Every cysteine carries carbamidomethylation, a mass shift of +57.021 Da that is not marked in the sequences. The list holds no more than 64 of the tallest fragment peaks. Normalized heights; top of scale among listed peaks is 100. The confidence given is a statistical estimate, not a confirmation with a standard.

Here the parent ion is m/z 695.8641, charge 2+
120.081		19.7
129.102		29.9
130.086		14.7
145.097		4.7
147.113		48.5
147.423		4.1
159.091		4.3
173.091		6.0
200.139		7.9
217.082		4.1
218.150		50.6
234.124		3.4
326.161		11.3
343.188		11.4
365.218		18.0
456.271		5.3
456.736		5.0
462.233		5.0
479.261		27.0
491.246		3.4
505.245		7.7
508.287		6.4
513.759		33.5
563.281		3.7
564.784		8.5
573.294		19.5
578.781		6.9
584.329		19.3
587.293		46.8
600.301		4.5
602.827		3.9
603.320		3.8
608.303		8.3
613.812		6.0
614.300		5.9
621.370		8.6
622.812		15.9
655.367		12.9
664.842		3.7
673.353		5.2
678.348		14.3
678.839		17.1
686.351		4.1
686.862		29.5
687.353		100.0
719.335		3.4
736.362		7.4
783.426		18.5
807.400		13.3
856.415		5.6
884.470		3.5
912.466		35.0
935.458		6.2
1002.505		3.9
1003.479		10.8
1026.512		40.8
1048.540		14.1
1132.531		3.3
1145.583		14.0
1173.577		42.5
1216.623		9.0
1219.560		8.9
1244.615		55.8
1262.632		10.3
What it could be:
1) WRIQAQENFAK - firm, 99%
Modified residues: none
Calculated mass: 1389.7153 Da
Bond coverage: 10 of 10
Residues the ladder does not order: none
Identified fragments:
mz,ion
147.113,y1 +K
218.150,y2 +A
365.218,y3 +F
479.261,y4 +N
608.303,y5 +E
736.362,y6 +Q
807.400,y7 +A
935.458,y8 +Q
1048.540,y9 +I
602.827,y10^2 +R
343.188,b2 +WR
456.271,b3 +I
584.329,b4 +Q
655.367,b5 +A
783.426,b6 +Q
912.466,b7 +E
456.736,b7^2
1026.512,b8 +N
513.759,b8^2
1173.577,b9 +F
587.293,b9^2
1244.615,b10 +A
622.812,b10^2
129.102,y1-18
130.086,y1-17
200.139,y2-18
462.233,y4-17
719.335,y6-17
326.161,b2-17
505.245,b8-17^2
578.781,b9-17^2
613.812,b10-18^2
614.300,b10-17^2
884.470,a7
1145.583,a9
1216.623,a10
686.862,p-18^2
687.353,p-17^2
120.081,Imm-F
159.091,Imm-W

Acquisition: Sample conditions: run type: standard. Dissociation method: HCD. Sample: chemically synthesised peptides.